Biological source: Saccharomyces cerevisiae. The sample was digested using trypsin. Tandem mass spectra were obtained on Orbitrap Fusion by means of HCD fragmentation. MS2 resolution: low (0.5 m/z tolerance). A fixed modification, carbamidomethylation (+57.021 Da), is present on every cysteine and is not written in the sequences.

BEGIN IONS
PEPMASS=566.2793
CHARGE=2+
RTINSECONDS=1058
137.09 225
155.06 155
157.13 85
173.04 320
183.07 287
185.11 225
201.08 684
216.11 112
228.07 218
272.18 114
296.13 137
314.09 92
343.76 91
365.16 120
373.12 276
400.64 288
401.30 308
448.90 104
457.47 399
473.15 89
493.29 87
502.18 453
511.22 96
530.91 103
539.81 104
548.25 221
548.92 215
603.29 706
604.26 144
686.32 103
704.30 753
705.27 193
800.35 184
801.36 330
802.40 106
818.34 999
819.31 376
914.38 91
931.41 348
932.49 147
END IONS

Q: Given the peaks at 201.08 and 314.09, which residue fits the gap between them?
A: The residue mass of leucine or isoleucine (L/I) is 113.08, which matches the gap of 113.01.

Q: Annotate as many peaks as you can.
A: [(185.11, "y1+"), (272.18, "y2+"), (373.12, "y3+"), (502.18, "y4+"), (603.29, "y5+"), (704.30, "y6+"), (818.34, "y7+"), (931.41, "y8+"), (201.08, "b2+"), (314.09, "b3+"), (686.32, "y6-H2O+"), (343.76, "y6-H2O++"), (800.35, "y7-H2O+"), (801.36, "y7-NH3+"), (914.38, "y8-NH3+"), (183.07, "b2-H2O+"), (296.13, "b3-H2O+"), (511.22, "b5-H2O+"), (173.04, "a2+"), (604.26, "y5+ M+1"), (705.27, "y6+ M+1"), (802.40, "y7-NH3+ M+1"), (819.31, "y7+ M+1"), (932.49, "y8+ M+1")]

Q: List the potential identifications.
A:
- EALNTTETSR[Label:13C(6)15N(4)] | 0.99